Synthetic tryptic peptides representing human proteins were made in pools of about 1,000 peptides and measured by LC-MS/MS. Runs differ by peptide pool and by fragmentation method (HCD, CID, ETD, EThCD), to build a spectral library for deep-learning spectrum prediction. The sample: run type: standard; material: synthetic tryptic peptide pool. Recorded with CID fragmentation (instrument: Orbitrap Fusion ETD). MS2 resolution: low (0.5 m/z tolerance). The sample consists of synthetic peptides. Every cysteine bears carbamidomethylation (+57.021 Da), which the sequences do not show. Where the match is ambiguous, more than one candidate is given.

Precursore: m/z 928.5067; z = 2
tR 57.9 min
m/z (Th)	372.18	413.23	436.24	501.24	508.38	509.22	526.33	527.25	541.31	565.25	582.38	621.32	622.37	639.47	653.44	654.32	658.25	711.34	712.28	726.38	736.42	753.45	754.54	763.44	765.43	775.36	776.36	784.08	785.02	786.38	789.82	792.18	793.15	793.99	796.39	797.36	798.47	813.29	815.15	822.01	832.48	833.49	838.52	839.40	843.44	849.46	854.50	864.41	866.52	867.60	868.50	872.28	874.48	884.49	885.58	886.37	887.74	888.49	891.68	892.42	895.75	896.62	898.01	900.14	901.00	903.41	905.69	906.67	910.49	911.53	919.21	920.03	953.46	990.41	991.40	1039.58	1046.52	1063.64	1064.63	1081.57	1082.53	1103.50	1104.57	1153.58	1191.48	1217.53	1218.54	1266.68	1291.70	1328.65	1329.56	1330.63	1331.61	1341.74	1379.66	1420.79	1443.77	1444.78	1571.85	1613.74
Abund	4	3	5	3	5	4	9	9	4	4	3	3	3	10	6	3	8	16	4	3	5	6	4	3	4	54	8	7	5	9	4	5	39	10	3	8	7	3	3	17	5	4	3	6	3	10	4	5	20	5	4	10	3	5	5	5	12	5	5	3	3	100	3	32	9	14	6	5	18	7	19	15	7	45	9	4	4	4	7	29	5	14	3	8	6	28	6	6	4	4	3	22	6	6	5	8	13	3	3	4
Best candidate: NVAKLLNISQPLENM(+15.99)R (prob. 99%)
Elemental formula: C79H138N24O25S; Error: +0.2 ppm; Matched intensity: 44%; Bond coverage: 11 of 15; Observed mass: 1854.999 Da; Stretches of unproven order: N1-V2, P11-L12, N14-R16
Peak labels: 775.36 -> y6 | 990.41 -> y8 | 1081.57 -> b10 | 1217.53 -> y10 | 1330.63 -> y11 | 866.52 -> b8 | 822.01 -> y14++ | 903.41 -> y7 | 1103.50 -> y9 | 1443.77 -> y12 | 849.46 -> b8-NH3 | 639.47 -> b6 | 786.38 -> y13++ | 991.40 -> y8 iso1 | 526.33 -> b5 | 1420.79 -> b13 | 776.36 -> y6 iso1 | 1064.63 -> b10-NH3 | 953.46 -> b9 | 1218.54 -> y10 iso1 | 753.45 -> b7 | 1331.61 -> y11 iso1 | 886.37 -> y7-NH3 | 436.24 -> y3 | 736.42 -> b7-NH3 | 867.60 -> b8 iso1 | 1082.53 -> b10 iso1 | 508.38 -> b5-H2O | 565.25 -> y4 | 1291.70 -> b12 | 1063.64 -> b10-H2O | 1444.78 -> y12 iso1 | 622.37 -> b6-NH3 | 838.52 -> a8 | 1104.57 -> y9 iso1 | 621.32 -> b6-H2O | 413.23 -> b4 | 1571.85 -> y13